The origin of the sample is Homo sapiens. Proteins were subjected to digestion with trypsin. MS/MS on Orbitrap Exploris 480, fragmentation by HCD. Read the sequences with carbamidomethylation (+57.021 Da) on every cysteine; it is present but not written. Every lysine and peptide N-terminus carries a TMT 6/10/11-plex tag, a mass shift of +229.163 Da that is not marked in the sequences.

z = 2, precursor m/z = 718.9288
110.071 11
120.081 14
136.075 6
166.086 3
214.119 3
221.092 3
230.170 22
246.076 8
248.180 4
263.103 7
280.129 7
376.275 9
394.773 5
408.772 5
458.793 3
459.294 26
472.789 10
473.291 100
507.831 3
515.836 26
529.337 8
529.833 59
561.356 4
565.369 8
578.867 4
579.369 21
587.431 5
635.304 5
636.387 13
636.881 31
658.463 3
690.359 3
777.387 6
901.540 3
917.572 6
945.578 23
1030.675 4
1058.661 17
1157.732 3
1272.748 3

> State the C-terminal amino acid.
F, that is, phenylalanine.

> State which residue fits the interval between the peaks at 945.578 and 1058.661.
The gap is 113.083, which matches leucine or isoleucine (L/I), residue mass 113.084.

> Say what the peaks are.
120.081: immonium F, 166.086: y1, 214.119: int VN, 230.170: cleaved tag, 263.103: y2-NH3, 280.129: y2, 408.772: b4++, 473.291: b5++, 529.833: b6++, 579.369: b7++, 587.431: b1, 636.387: b8++, 658.463: b2, 945.578: b5, 1058.661: b6, 1157.732: b7

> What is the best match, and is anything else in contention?
KAGTELVNF
Probability: 0.99
Close rivals: -

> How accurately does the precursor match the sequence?
Since the calculated m/z is 718.9293, the error works out to -0.7 ppm.

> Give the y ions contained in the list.
y1 and y2.

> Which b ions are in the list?
b1, b2, b4, b5, b6, b7 and b8.

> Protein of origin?
Apolipoprotein A-II (APOA2, P02652), residues 78 to 86.